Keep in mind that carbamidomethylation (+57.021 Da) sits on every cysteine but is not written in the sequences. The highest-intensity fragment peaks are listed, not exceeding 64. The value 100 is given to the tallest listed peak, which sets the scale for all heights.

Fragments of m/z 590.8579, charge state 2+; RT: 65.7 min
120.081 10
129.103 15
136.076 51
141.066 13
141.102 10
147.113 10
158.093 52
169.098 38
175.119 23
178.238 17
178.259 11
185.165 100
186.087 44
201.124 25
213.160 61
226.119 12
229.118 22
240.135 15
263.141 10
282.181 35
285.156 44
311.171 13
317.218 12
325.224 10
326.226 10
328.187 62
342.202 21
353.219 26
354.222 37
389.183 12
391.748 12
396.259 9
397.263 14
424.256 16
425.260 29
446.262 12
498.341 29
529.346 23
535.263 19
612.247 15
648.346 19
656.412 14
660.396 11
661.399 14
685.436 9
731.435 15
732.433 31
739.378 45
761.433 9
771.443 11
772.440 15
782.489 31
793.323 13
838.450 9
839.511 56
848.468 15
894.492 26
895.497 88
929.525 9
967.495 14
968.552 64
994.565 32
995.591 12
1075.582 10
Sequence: VLEGPGVIAGLR [near certain, 99%]
Mass error: +3.1 ppm
Specificity: one end was not made by the enzyme
Order taken from the database: V1-L2, G6-V7, I8-L11
Peak assignments: 158.093 -> y1-NH3, 175.119 -> y1, 185.165 -> a2, 213.160 -> b2, 311.171 -> internal-GPGV, 342.202 -> b3, 391.748 -> y8++, 529.346 -> y5, 685.436 -> y7, 782.489 -> y8, 839.511 -> y9, 968.552 -> y10

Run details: The sample was taken from Moorella thermoacetica ATCC 39073. Recorded for this sample: strain: ATCC 39073. Cleaved with trypsin. The instrument in this experiment was Orbitrap Fusion Lumos; ions were fragmented by HCD.